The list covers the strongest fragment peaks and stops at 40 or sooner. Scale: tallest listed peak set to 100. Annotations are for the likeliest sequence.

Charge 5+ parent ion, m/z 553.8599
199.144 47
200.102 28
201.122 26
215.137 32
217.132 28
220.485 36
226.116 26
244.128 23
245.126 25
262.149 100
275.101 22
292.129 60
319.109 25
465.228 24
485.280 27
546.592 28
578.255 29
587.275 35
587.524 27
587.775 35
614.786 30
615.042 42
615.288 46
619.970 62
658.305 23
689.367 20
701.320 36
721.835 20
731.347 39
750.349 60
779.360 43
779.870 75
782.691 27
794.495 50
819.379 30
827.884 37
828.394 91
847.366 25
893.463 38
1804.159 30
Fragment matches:
  262.149 y2 +SR
  847.366 y7
  619.970 y15+++
  658.305 y16+++ +D
  701.320 y17+++ +E
  750.349 y18+++ +F
  782.691 y19+++ +P
  292.129 b2 +YQ
  245.126 y2-NH3
  275.101 b2-NH3
  485.280 internal RISQ
Suggested sequence: YQQPFEDFRISQEHLADHFDSR
Match probability: 0.90
Mods: none
Theoretical neutral mass: 2764.2630 Da
Share of listed intensity explained: 31%
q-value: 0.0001
Protein: 1-phosphatidylinositol 4,5-bisphosphate phosphodiesterase gamma-1 (PLCG1, P19174)
Location: 1253-1274

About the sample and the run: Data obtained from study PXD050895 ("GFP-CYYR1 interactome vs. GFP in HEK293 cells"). The material is from Homo sapiens. Conditions of this sample: strain: HEK293; material: cell lysate; extract: GFP-Trap affinity pull-down. Enzyme: trypsin. Spectra from Q Exactive HF-X, fragmentation method HCD.